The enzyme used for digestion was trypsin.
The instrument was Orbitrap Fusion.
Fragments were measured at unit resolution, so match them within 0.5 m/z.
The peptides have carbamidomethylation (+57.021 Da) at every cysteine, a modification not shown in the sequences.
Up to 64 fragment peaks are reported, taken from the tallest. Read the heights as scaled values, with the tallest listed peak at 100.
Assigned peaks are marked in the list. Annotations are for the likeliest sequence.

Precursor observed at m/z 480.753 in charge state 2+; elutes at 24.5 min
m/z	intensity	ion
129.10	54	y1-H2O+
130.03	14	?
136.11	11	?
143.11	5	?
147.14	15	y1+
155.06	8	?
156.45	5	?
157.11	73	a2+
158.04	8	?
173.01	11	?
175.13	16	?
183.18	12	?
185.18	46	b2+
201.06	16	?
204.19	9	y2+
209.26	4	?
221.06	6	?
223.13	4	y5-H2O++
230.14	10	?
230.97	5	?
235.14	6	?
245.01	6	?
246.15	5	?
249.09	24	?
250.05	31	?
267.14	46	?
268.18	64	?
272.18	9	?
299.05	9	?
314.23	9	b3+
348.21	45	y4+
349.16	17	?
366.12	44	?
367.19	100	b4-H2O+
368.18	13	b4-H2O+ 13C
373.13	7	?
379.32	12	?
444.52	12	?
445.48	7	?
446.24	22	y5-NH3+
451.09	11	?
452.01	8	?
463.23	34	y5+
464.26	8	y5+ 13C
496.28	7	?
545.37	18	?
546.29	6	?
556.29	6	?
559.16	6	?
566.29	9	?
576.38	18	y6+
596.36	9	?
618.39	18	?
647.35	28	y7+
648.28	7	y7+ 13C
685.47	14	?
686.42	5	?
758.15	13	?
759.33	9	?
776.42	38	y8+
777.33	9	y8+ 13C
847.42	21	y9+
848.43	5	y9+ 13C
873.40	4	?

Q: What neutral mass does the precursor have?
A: Multiplying (m/z − 1.00728) by 2 gives a neutral mass of 959.491 Da.

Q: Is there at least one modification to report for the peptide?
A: No, there is none to report.

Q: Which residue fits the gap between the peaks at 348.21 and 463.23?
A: The gap is 115.02, which matches aspartate (D), residue mass 115.03.

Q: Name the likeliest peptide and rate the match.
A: LAEAIDGSGK (confidence 0.99)

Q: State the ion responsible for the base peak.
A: m/z 367.19 is identified as b4-H2O+, representing the first 4 residues (LAEA), charge 1+ after loss of water.

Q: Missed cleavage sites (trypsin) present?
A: No missed sites.

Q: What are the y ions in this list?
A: y1, y2, y4, y5, y6, y7, y8 and y9.

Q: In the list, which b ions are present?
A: b2 and b3.